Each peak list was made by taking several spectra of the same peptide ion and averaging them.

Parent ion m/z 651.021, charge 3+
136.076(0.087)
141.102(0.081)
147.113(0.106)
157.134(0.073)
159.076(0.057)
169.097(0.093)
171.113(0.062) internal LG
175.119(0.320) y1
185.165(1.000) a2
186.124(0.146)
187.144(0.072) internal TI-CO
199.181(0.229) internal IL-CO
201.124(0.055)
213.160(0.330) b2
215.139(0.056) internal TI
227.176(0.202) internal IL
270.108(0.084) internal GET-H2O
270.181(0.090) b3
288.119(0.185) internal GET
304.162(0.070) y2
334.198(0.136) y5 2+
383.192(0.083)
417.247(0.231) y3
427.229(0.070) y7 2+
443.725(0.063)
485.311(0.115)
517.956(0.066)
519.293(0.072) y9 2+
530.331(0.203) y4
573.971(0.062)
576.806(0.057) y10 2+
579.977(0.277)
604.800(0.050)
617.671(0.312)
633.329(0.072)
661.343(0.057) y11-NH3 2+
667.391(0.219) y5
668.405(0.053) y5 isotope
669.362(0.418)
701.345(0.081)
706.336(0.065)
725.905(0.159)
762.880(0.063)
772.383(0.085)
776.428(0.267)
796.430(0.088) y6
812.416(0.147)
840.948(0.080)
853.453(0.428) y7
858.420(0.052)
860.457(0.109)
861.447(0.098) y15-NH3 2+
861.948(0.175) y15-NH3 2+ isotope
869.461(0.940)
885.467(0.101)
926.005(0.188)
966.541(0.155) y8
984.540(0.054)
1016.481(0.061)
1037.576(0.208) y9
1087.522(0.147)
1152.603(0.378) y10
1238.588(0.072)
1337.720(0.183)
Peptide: VLGETIK[Carboxymethyl]DALGEHILER
Confidence: very strong, 99%
Modifications: carboxymethylation on K7; Elemental formula: C85H143N23O29; Calculated mass: 1950.0422 Da; Intensity explained: 51%; Cleavages seen: 12 of 16; Protein: Phosphoenolpyruvate carboxylase (ppc, P00864); Location: 18-34; Taxon: Escherichia coli; Order not shown by the fragments: V1-L2, E4-K7

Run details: The sample is from Escherichia coli. These are HCD spectra.